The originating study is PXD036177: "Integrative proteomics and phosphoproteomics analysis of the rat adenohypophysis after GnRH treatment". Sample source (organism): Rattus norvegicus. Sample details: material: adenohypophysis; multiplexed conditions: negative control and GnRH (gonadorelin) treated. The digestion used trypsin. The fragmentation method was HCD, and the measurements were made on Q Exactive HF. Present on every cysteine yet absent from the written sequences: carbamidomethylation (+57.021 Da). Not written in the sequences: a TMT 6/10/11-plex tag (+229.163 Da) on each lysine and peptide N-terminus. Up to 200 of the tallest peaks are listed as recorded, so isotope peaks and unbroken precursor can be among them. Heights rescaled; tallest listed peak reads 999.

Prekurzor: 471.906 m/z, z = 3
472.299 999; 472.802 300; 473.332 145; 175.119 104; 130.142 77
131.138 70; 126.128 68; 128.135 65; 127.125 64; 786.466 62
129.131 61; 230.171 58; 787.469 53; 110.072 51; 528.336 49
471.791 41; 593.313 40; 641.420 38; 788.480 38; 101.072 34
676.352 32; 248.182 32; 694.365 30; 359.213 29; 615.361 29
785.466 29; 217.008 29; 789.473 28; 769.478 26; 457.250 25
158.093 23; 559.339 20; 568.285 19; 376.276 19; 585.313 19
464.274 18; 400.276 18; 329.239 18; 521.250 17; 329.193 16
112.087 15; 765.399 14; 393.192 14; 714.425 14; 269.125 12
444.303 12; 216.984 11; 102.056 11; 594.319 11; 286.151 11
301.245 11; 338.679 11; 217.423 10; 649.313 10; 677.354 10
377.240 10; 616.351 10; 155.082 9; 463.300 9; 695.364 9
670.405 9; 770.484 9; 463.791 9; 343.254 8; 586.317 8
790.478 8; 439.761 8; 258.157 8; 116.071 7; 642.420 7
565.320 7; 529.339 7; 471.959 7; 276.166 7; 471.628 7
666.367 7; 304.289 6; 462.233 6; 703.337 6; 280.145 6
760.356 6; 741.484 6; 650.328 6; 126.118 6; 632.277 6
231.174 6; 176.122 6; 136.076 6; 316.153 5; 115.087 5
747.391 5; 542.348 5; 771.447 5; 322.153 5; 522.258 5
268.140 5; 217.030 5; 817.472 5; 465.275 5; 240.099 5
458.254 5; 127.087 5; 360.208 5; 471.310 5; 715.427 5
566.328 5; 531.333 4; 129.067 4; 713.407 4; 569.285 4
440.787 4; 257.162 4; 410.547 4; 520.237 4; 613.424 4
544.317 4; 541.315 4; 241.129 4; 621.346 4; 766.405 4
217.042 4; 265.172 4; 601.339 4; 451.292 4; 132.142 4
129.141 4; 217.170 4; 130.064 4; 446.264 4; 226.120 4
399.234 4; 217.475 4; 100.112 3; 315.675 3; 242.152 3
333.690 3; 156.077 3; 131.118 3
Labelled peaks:
y1	175.119
y2	322.153
y3	393.192
y4	521.250
y5	649.313
b1	377.240
b2	464.274
b3	593.313
b4	694.365
b5	765.399
y1-NH3	158.093
y2-CH4SO	258.157
y3-CH4SO	329.193
y4-CH4SO	457.250
y5-CH4SO	585.313
y5-NH3	632.277
b2-H2O	446.264
b4-H2O	676.352
b5-H2O	747.391
a3	565.320
a4	666.367
immonium Q	101.072
immonium E	102.056
immonium R-NH3	112.087
whole tag	230.171
reporter	126.118
reporter	126.128
reporter	127.125
reporter	128.135
reporter	129.131
reporter	129.141
reporter	130.142
reporter	131.138
reporter M+1	132.142
y1 M+1	176.122
whole tag M+1	231.174
y4-CH4SO M+1	458.254
b2 M+1	465.275
y4 M+1	522.258
a3 M+1	566.328
y5-CH4SO M+1	586.317
b3 M+1	594.319
b4-H2O M+1	677.354
b4 M+1	695.364
b5 M+1	766.405
ID: FSETAQQAM(+15.99)R, probability 99%
PTMs: oxidation on M9
Chemical formula: C56[13C]4H97N16[15N]O20S
Calculated mass: 1412.6921 Da
Cleavages seen: 9 of 9
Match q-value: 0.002
Protein match: Lysosomal alpha-glucosidase (Gaa, Q6P7A9)
Position in protein: 687-696
Species: Rattus norvegicus
Order not fixed by the main ion series: none